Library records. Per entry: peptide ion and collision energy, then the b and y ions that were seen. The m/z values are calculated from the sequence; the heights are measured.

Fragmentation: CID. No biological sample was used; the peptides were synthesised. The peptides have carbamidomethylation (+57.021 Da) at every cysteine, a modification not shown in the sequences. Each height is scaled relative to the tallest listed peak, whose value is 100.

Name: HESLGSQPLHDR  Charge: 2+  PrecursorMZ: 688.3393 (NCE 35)
<pre>
(267.109,27) b2
(290.146,4) y2
(306.143,9) b6++
(354.141,4) b3
(370.172,1) b7++
(383.204,1) y6++
(427.205,11) y3
(455.230,2) y8++
(467.225,8) b4
(511.773,4) y9++
(524.246,10) b5
(540.289,2) y4
(555.289,9) y10++
(611.278,24) b6
(619.810,26) y11++
(637.342,60) y5
(739.337,29) b7
(765.400,8) y6
(836.390,2) b8
(852.432,19) y7
(909.454,49) y8
(949.474,10) b9
(1022.538,26) y9
(1086.533,7) b10
(1109.570,100) y10
(1201.560,26) b11
(1238.612,10) y11
</pre>

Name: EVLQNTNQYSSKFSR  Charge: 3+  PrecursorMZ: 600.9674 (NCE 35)
<pre>
(175.119,1) y1
(205.113,1) y3++
(229.118,4) b2
(262.151,1) y2
(269.161,1) y4++
(312.677,1) y5++
(342.202,2) b3
(356.193,7) y6++
(409.219,2) y3
(437.725,5) y7++
(470.261,2) b4
(501.754,3) y8++
(537.314,1) y4
(558.775,17) y9++
(584.304,2) b5
(609.299,18) y10++
(624.346,1) y5
(666.321,100) y11++
(685.352,1) b6
(696.841,1) b12++
(711.378,1) y6
(730.350,47) y12++
(770.376,1) b13++
(786.892,43) y13++
(799.394,1) b7
(813.892,1) b14++
(836.426,1) y14++
(874.442,1) y7
(927.453,1) b8
(1002.500,1) y8
(1090.516,1) b9
(1116.543,1) y9
(1264.580,1) b11
(1331.634,1) y11
</pre>

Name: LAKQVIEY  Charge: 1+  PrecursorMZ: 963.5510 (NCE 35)
<pre>
(311.124,2) y2
(313.223,3) b3
(424.208,6) y3
(441.282,18) b4
(523.276,17) y4
(540.350,39) b5
(651.335,15) y5
(653.434,81) b6
(779.430,25) y6
(782.477,100) b7
(850.467,1) y7
</pre>

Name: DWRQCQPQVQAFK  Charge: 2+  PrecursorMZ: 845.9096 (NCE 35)
<pre>
(294.181,2) y2
(302.114,1) b2
(365.218,3) y3
(409.232,1) y7++
(458.215,3) b3
(473.261,1) y8++
(486.211,5) b7++
(493.277,3) y4
(550.241,2) b8++
(553.277,3) y9++
(586.273,5) b4
(592.345,5) y5
(617.306,4) y10++
(663.804,4) b10++
(695.356,2) y11++
(699.323,15) b11++
(720.404,2) y6
(746.304,8) b5
(772.857,8) b12++
(788.396,100) y12++
(817.457,61) y7
(874.362,9) b6
(945.515,1) y8
(971.415,1) b7
(1099.474,5) b8
(1105.546,3) y9
(1198.542,9) b9
(1233.604,1) y10
(1326.601,4) b10
(1389.706,1) y11
(1397.638,3) b11
(1544.706,5) b12
</pre>

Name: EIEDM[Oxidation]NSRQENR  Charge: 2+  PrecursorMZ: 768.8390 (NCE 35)
<pre>
(289.162,34) y2
(418.204,5) y3
(452.223,5) y7++
(525.741,100) y8++
(546.263,10) y4
(583.254,19) y9++
(704.318,32) y11++
(748.282,2) b6
(789.396,2) y6
(991.415,5) b8
(1248.516,37) b10
(1362.559,8) b11
</pre>

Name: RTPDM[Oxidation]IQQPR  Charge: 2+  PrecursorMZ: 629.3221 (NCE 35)
<pre>
(175.119,1) y1
(258.156,2) b2
(272.172,5) y2
(309.139,1) b5++
(321.190,1) y5++
(355.209,1) b3
(365.681,1) b6++
(394.708,1) y6++
(400.230,3) y3
(429.711,1) b7++
(452.221,4) y7++
(470.236,100) b4
(500.748,4) y8++
(528.289,3) y4
(542.266,1) b9++
(551.271,3) y9++
(617.271,4) b5
(641.373,3) y5
(730.355,4) b6
(788.408,73) y6
(858.414,5) b7
(903.435,1) y7
(986.472,16) b8
(1000.488,5) y8
(1083.525,3) b9
(1101.536,9) y9
</pre>

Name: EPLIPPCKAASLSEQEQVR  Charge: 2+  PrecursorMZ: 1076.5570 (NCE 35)
<pre>
(340.187,1) b3
(402.246,1) y3
(453.271,2) b4
(503.773,1) b9++
(531.289,1) y4
(538.273,1) y9++
(539.292,1) b10++
(550.324,1) b5
(573.791,1) y10++
(609.310,1) y11++
(639.350,1) b12++
(647.376,1) b6
(659.347,2) y5
(747.387,1) b14++
(788.390,1) y6
(801.899,1) y14++
(807.407,1) b7
(811.416,1) b15++
(850.425,100) y15++
(875.422,2) y7
(906.967,8) y16++
(935.502,1) b8
(939.967,1) b17++
(963.509,5) y17++
(988.506,2) y8
(989.501,1) b18++
(1146.575,2) y10
(1164.608,1) b11
(1217.612,4) y11
(1277.692,1) b12
(1345.707,1) y12
(1364.724,1) b13
(1493.767,1) b14
(1505.738,1) y13
(1602.790,2) y14
(1621.825,1) b15
(1699.843,26) y15
(1750.868,1) b16
(1812.927,1) y16
(1977.995,1) b18
</pre>